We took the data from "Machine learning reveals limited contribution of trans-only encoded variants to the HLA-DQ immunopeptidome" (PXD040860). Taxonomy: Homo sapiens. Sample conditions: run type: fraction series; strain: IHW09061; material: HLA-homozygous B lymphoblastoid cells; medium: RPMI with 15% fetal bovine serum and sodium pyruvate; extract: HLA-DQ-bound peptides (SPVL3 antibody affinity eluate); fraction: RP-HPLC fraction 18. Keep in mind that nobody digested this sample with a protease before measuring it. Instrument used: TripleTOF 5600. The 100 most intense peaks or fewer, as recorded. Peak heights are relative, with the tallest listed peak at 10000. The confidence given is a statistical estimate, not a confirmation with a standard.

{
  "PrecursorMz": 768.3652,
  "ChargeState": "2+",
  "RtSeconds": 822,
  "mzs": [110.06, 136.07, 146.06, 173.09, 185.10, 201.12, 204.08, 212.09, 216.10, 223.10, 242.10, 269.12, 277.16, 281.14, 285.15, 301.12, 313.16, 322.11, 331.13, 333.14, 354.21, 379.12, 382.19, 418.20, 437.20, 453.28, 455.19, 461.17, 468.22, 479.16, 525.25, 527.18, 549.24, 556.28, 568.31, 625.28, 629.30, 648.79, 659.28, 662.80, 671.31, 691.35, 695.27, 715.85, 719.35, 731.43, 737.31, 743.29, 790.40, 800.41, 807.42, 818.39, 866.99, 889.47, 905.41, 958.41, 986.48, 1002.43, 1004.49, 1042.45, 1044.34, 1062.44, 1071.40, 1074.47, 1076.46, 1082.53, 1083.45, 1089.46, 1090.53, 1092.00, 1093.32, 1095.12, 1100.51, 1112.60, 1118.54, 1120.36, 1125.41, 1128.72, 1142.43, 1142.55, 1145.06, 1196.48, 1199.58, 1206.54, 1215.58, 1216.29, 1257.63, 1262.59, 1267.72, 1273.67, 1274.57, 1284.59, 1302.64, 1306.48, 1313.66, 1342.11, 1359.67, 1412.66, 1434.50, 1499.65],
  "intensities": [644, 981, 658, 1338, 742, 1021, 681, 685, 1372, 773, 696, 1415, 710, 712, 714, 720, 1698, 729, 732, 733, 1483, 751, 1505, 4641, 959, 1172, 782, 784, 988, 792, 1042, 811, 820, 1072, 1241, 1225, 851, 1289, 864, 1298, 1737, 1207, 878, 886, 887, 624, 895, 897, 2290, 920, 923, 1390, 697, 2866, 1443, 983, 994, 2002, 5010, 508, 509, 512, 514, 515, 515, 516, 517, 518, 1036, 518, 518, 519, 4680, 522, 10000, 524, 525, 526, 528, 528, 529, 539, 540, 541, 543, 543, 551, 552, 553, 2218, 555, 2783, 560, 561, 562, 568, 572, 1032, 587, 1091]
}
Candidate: VPGGGISSYADNPSGAS
Reliability: 0.99
Mods: none
Elemental formula: C64H98N18O26
Calculated monoisotopic mass: 1534.6900 Da
Cleavages seen: 8 of 16
Organism: Homo sapiens
Observed mass: 1534.716 Da
Annotated peaks: y3-H2O (216.10); int PGGG (269.12); int ADN (301.12); int PSGA (313.16); y5 (418.20); b7 (568.31); b9-H2O (800.41); b9 (818.39); b10 (889.47); b11-H2O (986.48); b11 (1004.49); a12 (1090.53); b12-H2O (1100.51); b12 (1118.54); b13 (1215.58); b14-H2O (1284.59); b14 (1302.64); b15 (1359.67); b16-H2O (1412.66)